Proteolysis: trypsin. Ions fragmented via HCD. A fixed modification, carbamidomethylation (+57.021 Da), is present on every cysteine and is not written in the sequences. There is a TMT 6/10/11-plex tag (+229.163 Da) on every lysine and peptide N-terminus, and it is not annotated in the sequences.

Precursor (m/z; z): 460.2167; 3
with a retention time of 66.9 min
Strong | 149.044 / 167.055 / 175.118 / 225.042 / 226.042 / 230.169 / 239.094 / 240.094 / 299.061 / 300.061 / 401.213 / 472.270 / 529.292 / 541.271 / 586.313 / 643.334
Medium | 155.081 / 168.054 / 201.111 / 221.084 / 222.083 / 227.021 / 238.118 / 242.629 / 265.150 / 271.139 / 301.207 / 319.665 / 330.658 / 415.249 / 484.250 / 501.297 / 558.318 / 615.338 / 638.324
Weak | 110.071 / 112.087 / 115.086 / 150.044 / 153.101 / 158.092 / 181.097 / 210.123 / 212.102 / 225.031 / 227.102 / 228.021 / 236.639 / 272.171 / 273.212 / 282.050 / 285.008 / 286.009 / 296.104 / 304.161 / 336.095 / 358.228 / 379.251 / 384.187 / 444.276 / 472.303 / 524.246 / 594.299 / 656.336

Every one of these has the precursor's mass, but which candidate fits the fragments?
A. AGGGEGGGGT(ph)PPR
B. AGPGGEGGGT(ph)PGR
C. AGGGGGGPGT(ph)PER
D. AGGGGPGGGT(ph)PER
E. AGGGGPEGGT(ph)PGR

Answer: C
b and y ions that find a matching peak: 6 for A, 3 for B, 11 for C, 9 for D and 6 for E.

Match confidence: 0.99
Matched peaks: immonium R-NH3 = 112.087, y1-NH3 = 158.092, y1 = 175.118, y3 2+ = 201.111, GGP internal = 212.102, whole tag = 230.169, y4-H3PO4 2+ = 242.629, y5-H3PO4 2+ = 271.139, a1 = 273.212, b1 = 301.207, y2 = 304.161, y6-H3PO4 2+ = 319.665, PGT(ph) internal = 336.095, b2 = 358.228, y3-NH3 = 384.187, y3 = 401.213, b3 = 415.249, a4 = 444.276, b4 = 472.270, y4-H3PO4 = 484.250, a5 = 501.297, b5 = 529.292, y5-H3PO4 = 541.271, a6 = 558.318, b6 = 586.313, a7 = 615.338, y6-H3PO4 = 638.324, b7 = 643.334